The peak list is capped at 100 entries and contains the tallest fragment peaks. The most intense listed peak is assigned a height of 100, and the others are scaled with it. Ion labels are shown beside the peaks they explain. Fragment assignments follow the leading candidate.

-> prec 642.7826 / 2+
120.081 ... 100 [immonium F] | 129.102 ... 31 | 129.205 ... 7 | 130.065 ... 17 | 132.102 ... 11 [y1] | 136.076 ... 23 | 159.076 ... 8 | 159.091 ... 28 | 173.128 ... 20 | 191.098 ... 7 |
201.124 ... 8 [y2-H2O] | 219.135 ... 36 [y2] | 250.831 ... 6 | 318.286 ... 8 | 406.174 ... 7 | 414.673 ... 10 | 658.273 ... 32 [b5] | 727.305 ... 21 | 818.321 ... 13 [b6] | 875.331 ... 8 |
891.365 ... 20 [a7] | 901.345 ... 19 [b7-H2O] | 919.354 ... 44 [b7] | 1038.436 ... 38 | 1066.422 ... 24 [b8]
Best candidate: RQEEDC[+57.0215]TFSI, 0.99
Monoisotopic mass: 1283.5452 Da | Explained intensity: 56% | Backbone bonds with an ion: 5 of 9 | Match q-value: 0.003 | From protein: Complement component C6 (C6, P13671) | Location: 606-615 | Species: Homo sapiens | Peptide ends: one end was not made by the enzyme | Order not shown by the fragments: R1-D5

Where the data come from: Organism of origin: Homo sapiens. The protease here was trypsin. Spectra were recorded on LTQ Orbitrap Elite using HCD fragmentation.